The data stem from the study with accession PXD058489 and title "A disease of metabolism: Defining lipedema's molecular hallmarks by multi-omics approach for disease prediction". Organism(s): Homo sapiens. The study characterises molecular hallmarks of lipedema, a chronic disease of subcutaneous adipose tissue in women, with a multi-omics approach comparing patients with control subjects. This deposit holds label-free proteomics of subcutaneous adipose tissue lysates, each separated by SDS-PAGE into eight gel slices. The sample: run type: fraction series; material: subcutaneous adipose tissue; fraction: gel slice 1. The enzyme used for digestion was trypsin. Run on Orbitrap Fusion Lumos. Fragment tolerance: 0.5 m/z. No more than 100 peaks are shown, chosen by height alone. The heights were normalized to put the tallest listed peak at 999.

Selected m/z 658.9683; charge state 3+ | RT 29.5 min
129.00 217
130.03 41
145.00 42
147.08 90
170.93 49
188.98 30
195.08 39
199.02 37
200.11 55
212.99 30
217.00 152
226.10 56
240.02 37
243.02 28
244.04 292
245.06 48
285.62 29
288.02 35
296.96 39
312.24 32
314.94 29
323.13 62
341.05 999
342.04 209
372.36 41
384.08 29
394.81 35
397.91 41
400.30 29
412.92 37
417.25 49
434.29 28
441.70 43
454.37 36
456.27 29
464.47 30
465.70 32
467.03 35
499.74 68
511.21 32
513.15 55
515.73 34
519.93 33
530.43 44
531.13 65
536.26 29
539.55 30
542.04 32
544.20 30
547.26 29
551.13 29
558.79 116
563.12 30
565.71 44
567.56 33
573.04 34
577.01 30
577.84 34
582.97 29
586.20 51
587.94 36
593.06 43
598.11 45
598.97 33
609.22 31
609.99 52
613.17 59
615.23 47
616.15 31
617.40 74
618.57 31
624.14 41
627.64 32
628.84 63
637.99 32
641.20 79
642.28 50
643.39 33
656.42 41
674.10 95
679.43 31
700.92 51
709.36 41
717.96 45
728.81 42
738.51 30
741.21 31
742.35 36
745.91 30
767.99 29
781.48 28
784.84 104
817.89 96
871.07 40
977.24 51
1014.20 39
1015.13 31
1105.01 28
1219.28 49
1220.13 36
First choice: TDAKDQSSQGDEEKDPPK [99%]
Formula: C79H127N23O36 | Mass error: +0.8 ppm | Intensity explained: 39% | Source protein: KN motif and ankyrin repeat domain-containing protein 4 (KANK4, Q5T7N3) | Residues: 4-21
Fragment assignments: y1 = 147.08, y2 = 244.04, y3 = 341.05, y11^2 = 615.23, b2 = 217.00, b3 = 288.02, b5 = 531.13, b15^2 = 817.89, y1-H2O = 129.00, y2-H2O = 226.10, y3-H2O = 323.13, b2-H2O = 199.02, b5-H2O = 513.15, b6-H2O = 641.20, a2 = 188.98